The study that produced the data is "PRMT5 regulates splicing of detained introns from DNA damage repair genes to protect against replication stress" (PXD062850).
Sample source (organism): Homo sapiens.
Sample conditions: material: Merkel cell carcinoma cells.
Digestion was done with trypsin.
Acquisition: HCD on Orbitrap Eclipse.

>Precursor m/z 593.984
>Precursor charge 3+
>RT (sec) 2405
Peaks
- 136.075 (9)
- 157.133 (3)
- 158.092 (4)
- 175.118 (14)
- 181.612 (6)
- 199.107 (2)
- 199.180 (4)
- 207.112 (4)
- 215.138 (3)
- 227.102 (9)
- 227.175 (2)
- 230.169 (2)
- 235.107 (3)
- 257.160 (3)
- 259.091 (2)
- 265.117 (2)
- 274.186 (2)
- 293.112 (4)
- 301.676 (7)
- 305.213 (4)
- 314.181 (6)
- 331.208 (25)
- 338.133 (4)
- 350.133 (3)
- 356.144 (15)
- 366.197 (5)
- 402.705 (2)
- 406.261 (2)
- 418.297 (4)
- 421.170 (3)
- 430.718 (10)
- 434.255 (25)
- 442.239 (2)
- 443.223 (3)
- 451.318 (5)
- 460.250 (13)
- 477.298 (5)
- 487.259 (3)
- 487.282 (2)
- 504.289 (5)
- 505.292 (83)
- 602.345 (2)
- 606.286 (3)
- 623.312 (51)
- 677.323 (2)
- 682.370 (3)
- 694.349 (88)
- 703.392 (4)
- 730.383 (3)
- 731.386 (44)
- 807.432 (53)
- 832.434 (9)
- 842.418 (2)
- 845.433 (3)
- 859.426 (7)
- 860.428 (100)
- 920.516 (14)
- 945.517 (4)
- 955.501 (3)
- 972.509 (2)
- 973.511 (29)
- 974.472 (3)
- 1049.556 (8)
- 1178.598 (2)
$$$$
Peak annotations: [(175.118, "y1 +R"), (274.186, "y2 +V"), (331.208, "y3 +G"), (460.250, "y4 +E"), (623.312, "y5 +Y"), (694.349, "y6 +A"), (807.432, "y7 +L"), (920.516, "y8 +L"), (1049.556, "y9 +E"), (1178.598, "y10 +E"), (434.255, "b1 +[TMTpro]-E"), (505.292, "b2 +A"), (602.345, "b3 +P"), (731.386, "b4 +E"), (860.428, "b5 +E"), (973.511, "b6 +L"), (158.092, "y1-NH3"), (257.160, "y2-NH3"), (314.181, "y3-NH3"), (442.239, "y4-H2O"), (443.223, "y4-NH3"), (606.286, "y5-NH3"), (677.323, "y6-NH3"), (487.282, "b2-H2O"), (842.418, "b5-H2O"), (955.501, "b6-H2O"), (406.261, "a1"), (477.298, "a2"), (703.392, "a4"), (832.434, "a5"), (945.517, "a6"), (199.107, "PE-CO internal"), (199.180, "LL-CO internal"), (207.112, "AY-CO internal"), (227.102, "PE internal"), (227.175, "LL internal"), (235.107, "AY internal"), (259.091, "EE internal"), (265.117, "YE-CO internal"), (293.112, "YE internal"), (338.133, "PEE-H2O internal"), (350.133, "YEG internal"), (356.144, "PEE internal"), (421.170, "AYEG internal"), (136.075, "imm. Y"), (305.213, "tag ion")]
Sequence: [TMTpro]-EAPEELLAYEGVR (confidence 0.99)
Elemental formula: C73[13C]7H127N17[15N]2O26 | Explained intensity: 90% | Bonds covered: 12 of 12 | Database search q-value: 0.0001